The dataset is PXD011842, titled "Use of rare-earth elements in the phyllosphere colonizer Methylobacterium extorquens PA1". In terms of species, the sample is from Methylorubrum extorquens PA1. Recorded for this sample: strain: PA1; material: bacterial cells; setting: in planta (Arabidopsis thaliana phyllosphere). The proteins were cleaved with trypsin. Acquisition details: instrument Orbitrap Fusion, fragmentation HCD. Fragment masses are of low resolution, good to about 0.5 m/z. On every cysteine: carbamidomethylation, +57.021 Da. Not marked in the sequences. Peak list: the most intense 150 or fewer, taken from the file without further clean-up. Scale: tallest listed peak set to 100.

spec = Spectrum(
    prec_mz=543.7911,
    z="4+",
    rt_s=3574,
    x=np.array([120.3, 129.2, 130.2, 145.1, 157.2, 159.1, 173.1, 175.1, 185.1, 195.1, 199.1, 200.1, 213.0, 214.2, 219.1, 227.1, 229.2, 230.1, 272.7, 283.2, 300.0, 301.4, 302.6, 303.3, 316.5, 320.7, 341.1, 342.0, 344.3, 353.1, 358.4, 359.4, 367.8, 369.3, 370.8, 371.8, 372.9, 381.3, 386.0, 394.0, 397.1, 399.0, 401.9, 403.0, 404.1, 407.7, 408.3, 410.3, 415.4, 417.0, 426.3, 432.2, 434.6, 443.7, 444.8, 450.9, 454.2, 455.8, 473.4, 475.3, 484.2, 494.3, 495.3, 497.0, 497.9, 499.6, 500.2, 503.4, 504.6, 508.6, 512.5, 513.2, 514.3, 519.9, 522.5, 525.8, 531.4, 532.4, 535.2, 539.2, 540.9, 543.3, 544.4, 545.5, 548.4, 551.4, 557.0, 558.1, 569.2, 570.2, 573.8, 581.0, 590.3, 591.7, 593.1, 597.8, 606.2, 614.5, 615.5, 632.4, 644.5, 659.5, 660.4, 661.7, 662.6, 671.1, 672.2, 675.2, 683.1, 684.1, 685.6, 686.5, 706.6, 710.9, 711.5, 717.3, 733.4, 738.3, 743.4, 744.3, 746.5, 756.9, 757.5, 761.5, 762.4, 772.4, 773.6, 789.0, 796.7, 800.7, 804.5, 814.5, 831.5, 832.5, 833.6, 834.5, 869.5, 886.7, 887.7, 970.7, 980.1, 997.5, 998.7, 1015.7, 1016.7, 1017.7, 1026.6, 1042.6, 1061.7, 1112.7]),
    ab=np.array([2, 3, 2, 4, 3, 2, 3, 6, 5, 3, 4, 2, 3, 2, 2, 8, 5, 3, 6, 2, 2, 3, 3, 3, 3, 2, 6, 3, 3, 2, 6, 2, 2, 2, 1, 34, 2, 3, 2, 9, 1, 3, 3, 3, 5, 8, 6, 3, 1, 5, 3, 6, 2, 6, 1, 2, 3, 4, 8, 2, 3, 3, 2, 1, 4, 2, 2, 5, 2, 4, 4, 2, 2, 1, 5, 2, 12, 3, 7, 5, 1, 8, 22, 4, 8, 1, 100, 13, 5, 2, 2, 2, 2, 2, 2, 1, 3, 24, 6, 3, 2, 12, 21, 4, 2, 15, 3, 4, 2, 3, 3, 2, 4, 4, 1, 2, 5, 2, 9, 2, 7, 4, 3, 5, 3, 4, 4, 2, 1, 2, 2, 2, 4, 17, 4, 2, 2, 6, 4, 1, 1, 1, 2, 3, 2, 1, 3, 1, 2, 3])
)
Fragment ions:
m/z 157.2: y1-H2O
m/z 175.1: y1
m/z 303.3: y2
m/z 371.8: y10 3+
m/z 432.2: b4
m/z 473.4: y4
m/z 514.3: b5-NH3
m/z 531.4: b5
m/z 532.4: b5 isotope
m/z 557.0: y10 2+
m/z 614.5: y11 2+
m/z 659.5: y6
m/z 660.4: b6
m/z 671.1: y12 2+
m/z 743.4: b7-H2O
m/z 744.3: b7-H2O isotope
m/z 761.5: b7
m/z 762.4: b7 isotope
m/z 772.4: y7
m/z 832.5: b8
m/z 833.6: b8 isotope
m/z 1112.7: y10
Interpretation: GRAFVETALDPENLDAAVKR
Assignment confidence: 99%
Elemental formula: C94H154N28O31
Cleavages seen: 12 of 19
Observed mass: 2171.135 Da